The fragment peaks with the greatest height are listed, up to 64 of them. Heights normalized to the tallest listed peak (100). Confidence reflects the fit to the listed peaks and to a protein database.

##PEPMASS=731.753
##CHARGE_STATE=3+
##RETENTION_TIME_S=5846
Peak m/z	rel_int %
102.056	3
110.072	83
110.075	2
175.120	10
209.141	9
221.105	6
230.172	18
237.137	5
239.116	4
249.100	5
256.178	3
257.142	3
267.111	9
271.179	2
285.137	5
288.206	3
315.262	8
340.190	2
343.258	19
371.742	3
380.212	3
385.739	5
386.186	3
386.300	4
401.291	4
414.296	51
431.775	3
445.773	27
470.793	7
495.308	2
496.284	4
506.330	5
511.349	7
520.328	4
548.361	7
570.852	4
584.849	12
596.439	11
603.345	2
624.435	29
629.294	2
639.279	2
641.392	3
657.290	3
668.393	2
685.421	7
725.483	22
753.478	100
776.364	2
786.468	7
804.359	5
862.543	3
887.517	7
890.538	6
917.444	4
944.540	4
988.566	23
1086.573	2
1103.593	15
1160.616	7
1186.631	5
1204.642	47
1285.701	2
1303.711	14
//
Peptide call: (+229.16)-LAPLEHVTDTTTHFILR
Confidence: 0.99
PTMs: a TMT 6/10/11-plex tag on the N-terminus | Formula: C97[13C]4H162N25[15N]O28 | Intensity explained: 87% | Bond coverage: 16 of 16 | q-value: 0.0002 | From protein: Transcriptional regulator, AsnC family (Dhaf_2404, B8FTJ8) | Location: 126-142 | Organism: Desulfitobacterium hafniense | Order not shown by the fragments: none
Fragment annotation: 175.120 y1 | 288.206 y2 | 401.291 y3 | 548.361 y4 | 685.421 y5 | 786.468 y6 | 887.517 y7 | 988.566 y8 | 1103.593 y9 | 1204.642 y10 | 1303.711 y11 | 343.258 b1 | 414.296 b2 | 511.349 b3 | 624.435 b4 | 753.478 b5 | 890.538 b6 | 445.773 b6^2 | 495.308 b7^2 | 603.345 b9^2 | 271.179 y2-NH3 | 668.393 y5-NH3 | 1086.573 y9-NH3 | 1186.631 y10-H2O | 1285.701 y11-H2O | 315.262 a1 | 386.300 a2 | 596.439 a4 | 725.483 a5 | 862.543 a6 | 209.141 int(HV-CO) | 221.105 int(TH-H2O) | 237.137 int(HV) | 239.116 int(TH) | 249.100 int(EH-H2O) | 257.142 int(HF-CO) | 267.111 int(EH) | 285.137 int(HF) | 340.190 int(PLE) | 386.186 int(THF) | 102.056 imm. E | 110.072 imm. H | 230.172 cleaved tag

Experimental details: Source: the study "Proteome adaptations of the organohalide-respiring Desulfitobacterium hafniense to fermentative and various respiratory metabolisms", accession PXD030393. The sample is from Desulfitobacterium hafniense DCB-2. The sample: strain: DCB-2; material: cells; extract: OFF-Gel peptide fraction; fraction: 07. Proteins were cut into peptides with trypsin. Instrument: Orbitrap Fusion Lumos; fragmentation: HCD.